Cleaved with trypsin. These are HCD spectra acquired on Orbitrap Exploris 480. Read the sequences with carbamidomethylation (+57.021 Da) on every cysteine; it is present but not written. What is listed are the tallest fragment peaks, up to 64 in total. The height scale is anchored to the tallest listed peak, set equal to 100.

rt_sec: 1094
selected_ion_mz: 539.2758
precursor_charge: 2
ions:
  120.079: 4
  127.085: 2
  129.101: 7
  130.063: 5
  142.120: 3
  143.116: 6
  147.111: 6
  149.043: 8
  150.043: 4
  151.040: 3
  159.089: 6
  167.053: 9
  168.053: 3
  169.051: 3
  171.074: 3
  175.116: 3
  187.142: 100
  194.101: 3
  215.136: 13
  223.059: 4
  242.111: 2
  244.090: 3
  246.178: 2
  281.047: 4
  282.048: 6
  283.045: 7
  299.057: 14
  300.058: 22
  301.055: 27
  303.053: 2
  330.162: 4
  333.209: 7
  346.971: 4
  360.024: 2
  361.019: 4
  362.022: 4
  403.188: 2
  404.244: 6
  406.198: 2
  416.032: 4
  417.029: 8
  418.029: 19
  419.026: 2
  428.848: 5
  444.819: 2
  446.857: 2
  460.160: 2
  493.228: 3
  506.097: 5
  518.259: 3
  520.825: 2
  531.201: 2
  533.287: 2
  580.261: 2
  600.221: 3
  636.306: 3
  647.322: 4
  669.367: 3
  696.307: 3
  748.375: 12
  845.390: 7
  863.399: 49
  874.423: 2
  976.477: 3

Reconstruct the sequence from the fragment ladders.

The neutral mass of the precursor (m/z 539.2758, 2+) is 1076.537 Da.

The y series goes from the C-terminus, and its starting value is water plus a proton (19.018):
y1 147.111: +128.093 = K
y2 246.178: +99.067 = V
y3 333.209: +87.031 = S
y4 404.244: +71.035 = A
y5 533.287: +129.043 = E
y6 647.322: +114.035 = N
y7 748.375: +101.053 = T
y8 863.399: +115.024 = D
y9 976.477: +113.078 = L/I
End of the y ladder to MH+: 101.07 = T

We read the b series from the N-terminus, starting from a proton (1.007):
b2 215.136: +214.129 = a mass that would fit L/I + T
b3 330.162: +115.026 = D

The spectrum matches TLDTNEASVK, whose calculated mass is 1076.535 Da. Caveat: nothing in these steps tells L from I.

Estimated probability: 99%
Peaks accounted for:
129.10	y1-H2O
147.11	y1
187.14	a2
215.14	b2
244.09	int NE
246.18	y2
330.16	b3
333.21	y3
404.24	y4
460.16	int DTNE
533.29	y5
647.32	y6
748.38	y7
845.39	y8-H2O
863.40	y8
976.48	y9